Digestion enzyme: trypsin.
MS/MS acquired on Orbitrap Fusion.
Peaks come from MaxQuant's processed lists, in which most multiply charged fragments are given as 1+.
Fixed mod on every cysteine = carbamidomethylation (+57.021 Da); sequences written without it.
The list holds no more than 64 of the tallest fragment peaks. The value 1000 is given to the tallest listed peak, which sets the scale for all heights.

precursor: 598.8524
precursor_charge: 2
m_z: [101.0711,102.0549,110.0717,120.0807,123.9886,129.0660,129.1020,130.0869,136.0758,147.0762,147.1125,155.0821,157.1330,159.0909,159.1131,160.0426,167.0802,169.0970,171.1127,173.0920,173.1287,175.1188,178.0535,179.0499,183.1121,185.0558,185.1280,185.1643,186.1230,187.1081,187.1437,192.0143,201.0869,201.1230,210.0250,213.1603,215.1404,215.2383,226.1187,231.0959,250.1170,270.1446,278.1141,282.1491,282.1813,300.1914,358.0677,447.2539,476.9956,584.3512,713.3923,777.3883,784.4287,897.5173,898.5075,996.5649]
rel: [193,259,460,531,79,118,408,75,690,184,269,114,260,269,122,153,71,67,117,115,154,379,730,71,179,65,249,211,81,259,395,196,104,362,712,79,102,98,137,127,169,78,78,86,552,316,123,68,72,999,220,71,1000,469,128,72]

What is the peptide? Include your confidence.
LSVLAEPQALR
Conf.: high, 99%

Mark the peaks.
y7 784.4287
y5 584.3512
b3-H2O 282.1813
y8 897.5173
y1 175.1188
b2 201.1230
b3 300.1914
Imm-E 102.0549
y6 713.3923
Imm-Q 101.0711
b2-H2O 183.1121
a2 173.1287

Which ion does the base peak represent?
m/z 784.4287 = y7; the last 7 residues (AEPQALR), charge 1+.

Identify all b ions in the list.
b2 and b3.

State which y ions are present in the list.
y1, y5, y6, y7 and y8.

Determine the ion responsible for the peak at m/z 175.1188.
Ion: y1. m/z: 175.1188. Corresponds to the last residue (R), charge 1+.